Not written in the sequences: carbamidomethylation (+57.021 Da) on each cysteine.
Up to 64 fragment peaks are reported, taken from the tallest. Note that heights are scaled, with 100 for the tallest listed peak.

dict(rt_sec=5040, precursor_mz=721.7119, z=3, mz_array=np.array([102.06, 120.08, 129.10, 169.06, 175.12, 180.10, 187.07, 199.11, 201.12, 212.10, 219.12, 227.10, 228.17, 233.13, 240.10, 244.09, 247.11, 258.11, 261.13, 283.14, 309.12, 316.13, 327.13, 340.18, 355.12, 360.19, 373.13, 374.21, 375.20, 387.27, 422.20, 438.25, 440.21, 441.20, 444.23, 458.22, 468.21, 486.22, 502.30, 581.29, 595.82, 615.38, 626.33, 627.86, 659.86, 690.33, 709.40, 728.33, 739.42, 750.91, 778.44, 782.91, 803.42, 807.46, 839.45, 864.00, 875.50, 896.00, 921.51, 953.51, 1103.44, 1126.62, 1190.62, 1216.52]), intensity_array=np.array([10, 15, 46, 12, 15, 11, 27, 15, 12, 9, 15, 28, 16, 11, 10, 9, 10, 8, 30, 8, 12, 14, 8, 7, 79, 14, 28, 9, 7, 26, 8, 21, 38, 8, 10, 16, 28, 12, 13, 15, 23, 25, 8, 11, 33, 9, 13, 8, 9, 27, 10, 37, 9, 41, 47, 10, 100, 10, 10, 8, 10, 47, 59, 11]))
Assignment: EGADILM(ox)VKPAM(ox)PYLDVIR
Reliability: 99%
Mods: oxidation on M7 and oxidation on M12
Monoisotopic mass: 2162.1115 Da
Mass error: +1.1 ppm
Intensity explained: 77%
Neutral mass: 2162.114 Da
Order not shown by the fragments: E1-G2, P10-M12, V17-I18
Fragment assignments:
ion	m/z
a1	102.06
b2-H2O	169.06
y1	175.12
b2	187.07
internal M(ox)V-CO	219.12
internal VK	228.17
b3-H2O	240.10
internal GAD	244.09
internal M(ox)V	247.11
b3	258.11
internal LM(ox)	261.13
internal PAM(ox)	316.13
b4-H2O	355.12
internal LM(ox)V	360.19
b4	373.13
internal ILM(ox)	374.21
internal M(ox)VK	375.20
y3	387.27
y7^2	438.25
internal KPAM(ox)	444.23
a5	458.22
b5-H2O	468.21
b5	486.22
y4	502.30
b6-H2O	581.29
y10^2	595.82
y5	615.38
y11-CH4SO^2	627.86
y11^2	659.86
y12^2	709.40
b7-H2O	728.33
y13-CH4SO^2	750.91
y6	778.44
y13^2	782.91
y14-CH4SO^2	807.46
y14^2	839.45
y15-CH4SO^2	864.00
y7	875.50
y15^2	896.00
y16-CH4SO^2	921.51
y16^2	953.51
y10-CH4SO	1126.62
y10	1190.62

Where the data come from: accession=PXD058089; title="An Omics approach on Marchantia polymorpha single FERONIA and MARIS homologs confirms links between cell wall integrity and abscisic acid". The sample under study is from Marchantia polymorpha. Conditions of this sample: run type: fraction series; material: thallus with rhizoids; pooled conditions: Tak-1, Tak-2, Mpfer-1, Mpmri-1; extract: strong cation exchange fractionation; fraction: SCX fraction 8. The enzyme used for digestion was trypsin. Precursors were fragmented using HCD; instrument: Q Exactive Plus.